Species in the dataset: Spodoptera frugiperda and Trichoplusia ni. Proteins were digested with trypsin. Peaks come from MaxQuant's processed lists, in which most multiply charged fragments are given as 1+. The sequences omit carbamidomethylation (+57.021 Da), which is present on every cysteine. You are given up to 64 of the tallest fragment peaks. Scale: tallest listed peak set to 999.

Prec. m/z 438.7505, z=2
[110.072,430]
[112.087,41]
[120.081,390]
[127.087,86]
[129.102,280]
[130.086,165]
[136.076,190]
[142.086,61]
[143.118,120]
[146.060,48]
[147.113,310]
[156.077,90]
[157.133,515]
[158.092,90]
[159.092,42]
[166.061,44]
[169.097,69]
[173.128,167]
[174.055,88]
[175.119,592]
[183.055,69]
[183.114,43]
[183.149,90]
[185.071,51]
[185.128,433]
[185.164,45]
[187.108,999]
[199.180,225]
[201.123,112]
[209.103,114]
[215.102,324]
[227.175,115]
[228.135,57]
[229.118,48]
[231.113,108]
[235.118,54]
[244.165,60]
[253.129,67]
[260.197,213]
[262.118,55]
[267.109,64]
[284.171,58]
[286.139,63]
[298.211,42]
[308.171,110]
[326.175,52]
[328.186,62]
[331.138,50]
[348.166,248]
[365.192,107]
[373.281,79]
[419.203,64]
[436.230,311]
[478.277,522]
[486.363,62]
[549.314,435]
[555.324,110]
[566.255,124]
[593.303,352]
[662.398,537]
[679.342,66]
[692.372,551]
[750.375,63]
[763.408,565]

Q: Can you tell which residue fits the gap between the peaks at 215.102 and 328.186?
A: A difference of 113.084 is observed; it matches leucine or isoleucine (L/I), residue mass 113.084.

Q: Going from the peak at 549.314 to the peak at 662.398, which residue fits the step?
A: That is a gap of 113.084, so it matches leucine or isoleucine (L/I) (residue mass 113.084).

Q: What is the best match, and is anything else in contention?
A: DVLLAW(+3.99)R
Estimated confidence: 0.90

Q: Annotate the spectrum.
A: 112.087 (imm(R-NH3)); 158.092 (y1-NH3); 159.092 (imm(W)); 175.119 (y1); 187.108 (a2); 215.102 (b2); 298.211 (internal LLA); 328.186 (b3); 348.166 (y2-NH3); 365.192 (y2); 419.203 (y3-NH3); 436.230 (y3); 549.314 (y4); 662.398 (y5)

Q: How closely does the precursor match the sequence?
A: Error in ppm: -0.1 (calculated m/z 438.7505).

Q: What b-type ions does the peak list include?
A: b2 and b3.

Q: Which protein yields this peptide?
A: Eukaryotic translation initiation factor 3 subunit M (LOC118263919, A0A2H1VD71, Spodoptera frugiperda), residues 353 to 359 (shared; other genes: 1).

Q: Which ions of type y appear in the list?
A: y1, y2, y3, y4 and y5.